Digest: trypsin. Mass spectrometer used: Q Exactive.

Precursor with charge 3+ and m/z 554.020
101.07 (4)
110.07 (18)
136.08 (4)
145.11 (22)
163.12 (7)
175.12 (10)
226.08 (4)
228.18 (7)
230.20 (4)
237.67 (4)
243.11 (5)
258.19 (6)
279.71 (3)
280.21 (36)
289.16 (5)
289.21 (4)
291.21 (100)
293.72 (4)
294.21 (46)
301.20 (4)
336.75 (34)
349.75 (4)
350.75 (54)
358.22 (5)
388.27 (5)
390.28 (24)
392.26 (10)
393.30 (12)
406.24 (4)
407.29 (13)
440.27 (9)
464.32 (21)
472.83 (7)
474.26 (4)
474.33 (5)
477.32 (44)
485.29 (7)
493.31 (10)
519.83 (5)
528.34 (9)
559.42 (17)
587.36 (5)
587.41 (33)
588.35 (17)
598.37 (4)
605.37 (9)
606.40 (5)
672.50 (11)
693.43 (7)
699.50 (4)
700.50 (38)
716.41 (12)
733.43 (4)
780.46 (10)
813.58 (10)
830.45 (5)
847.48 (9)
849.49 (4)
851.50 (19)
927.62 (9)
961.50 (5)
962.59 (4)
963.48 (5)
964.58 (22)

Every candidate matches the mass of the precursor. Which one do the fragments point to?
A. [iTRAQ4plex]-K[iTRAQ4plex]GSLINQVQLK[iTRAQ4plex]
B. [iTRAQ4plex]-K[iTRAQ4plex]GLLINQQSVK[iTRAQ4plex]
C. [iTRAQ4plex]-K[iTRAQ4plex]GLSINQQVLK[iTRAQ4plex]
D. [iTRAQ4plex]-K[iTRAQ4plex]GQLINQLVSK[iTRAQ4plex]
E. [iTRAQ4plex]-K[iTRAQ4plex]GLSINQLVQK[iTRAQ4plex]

Best fit: B

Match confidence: confident, 99%
Explained peaks:
| m/z | ion |
|---|---|
| 101.07 | imm(Q) |
| 145.11 | whole tag |
| 237.67 | b2++ |
| 243.11 | internal NQ |
| 291.21 | y1 |
| 294.21 | b3++ |
| 350.75 | b4++ |
| 358.22 | y5-H2O++ |
| 390.28 | y2 |
| 407.29 | b5++ |
| 464.32 | b6++ |
| 474.33 | b2 |
| 477.32 | y3 |
| 519.83 | b7-NH3++ |
| 528.34 | b7++ |
| 559.42 | a3 |
| 587.36 | y4-H2O |
| 587.41 | b3 |
| 588.35 | y4-NH3 |
| 605.37 | y4 |
| 672.50 | a4 |
| 700.50 | b4 |
| 716.41 | y5-NH3 |
| 733.43 | y5 |
| 813.58 | b5 |
| 830.45 | y6-NH3 |
| 847.48 | y6 |
| 927.62 | b6 |